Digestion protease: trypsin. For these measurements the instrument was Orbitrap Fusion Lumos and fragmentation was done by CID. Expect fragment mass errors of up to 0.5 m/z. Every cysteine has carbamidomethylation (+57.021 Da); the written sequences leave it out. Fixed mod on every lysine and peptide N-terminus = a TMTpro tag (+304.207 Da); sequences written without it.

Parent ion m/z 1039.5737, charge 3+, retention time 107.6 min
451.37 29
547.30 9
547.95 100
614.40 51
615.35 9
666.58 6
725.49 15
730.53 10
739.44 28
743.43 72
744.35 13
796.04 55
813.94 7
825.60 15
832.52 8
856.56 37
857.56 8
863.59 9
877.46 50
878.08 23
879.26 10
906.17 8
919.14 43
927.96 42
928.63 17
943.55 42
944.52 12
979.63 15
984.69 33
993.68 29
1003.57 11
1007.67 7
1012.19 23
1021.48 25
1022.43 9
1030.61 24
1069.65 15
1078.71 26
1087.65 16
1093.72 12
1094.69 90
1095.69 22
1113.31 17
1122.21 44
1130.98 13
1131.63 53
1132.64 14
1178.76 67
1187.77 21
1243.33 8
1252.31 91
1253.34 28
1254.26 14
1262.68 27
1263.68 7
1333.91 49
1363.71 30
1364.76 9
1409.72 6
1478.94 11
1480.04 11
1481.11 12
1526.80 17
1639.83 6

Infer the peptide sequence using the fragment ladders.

The uncharged mass of the precursor at m/z 1039.5737 (3+) is 3115.699 Da.

We read the y series from the C-terminus, starting from water plus a proton (19.018):
y1 451.37: +432.35 = K(+304.21)
y2 614.40: +163.03 = Y
y3 743.43: +129.03 = E
y4 856.56: +113.13 = L/I
y5 943.55: +86.99 = S
y6 1030.61: +87.06 = S
y7 1131.63: +101.02 = T
y8 1262.68: +131.05 = M
y9 1363.71: +101.03 = T
y10 1526.80: +163.09 = Y
y11 1639.83: +113.03 = L/I
The gap from the last y ion to the whole peptide (MH+) is 1476.88, which corresponds to an unresolved gap

Reading the b ions from the N-terminus, with a proton (1.007) as the start:
b(n) 979.63: +978.62 = an unresolved gap
b(n) 1094.69: +115.06 = D

Across the two ladders, b 1094.69 to the complement of y 1639.83: 383.19 = an unresolved gap

What the steps support is [978.62]D[383.19]LYTMTSSLEYK; they leave the rest open. Each L may be isoleucine.

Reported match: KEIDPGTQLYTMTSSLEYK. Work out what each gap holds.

- [+304.2071]-K[+304.2071]EI: calculated 978.636, observed 978.62
- PGTQ: calculated 383.180, observed 383.19
Whole peptide: calculated 3115.693 Da, measured 3115.699.

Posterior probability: 99%
Fragment assignments: y1 at 451.37, b4++ at 547.95, y2 at 614.40, y2 13C at 615.35, y3-H2O at 725.49, b8++ at 739.44, y3 at 743.43, y3 13C at 744.35, b9++ at 796.04, y4 at 856.56, y4 13C at 857.56, b10++ at 877.46, b11-H2O++ at 919.14, b11++ at 927.96, y5 at 943.55, y5 13C at 944.52, b3 at 979.63, b12-H2O++ at 984.69, b12++ at 993.68, y15++ at 1012.19, y6 at 1030.61, y16++ at 1069.65, b14-H2O++ at 1078.71, b14++ at 1087.65, b4 at 1094.69, b4 13C at 1095.69, b15-H2O++ at 1122.21, b15++ at 1130.98, y7 at 1131.63, y7 13C at 1132.64, b16-H2O++ at 1178.76, b16++ at 1187.77, b17-H2O++ at 1243.33, b17++ at 1252.31, y8 at 1262.68, y8 13C at 1263.68, b18++ at 1333.91, y9 at 1363.71, y9 13C at 1364.76, y10 at 1526.80, y11 at 1639.83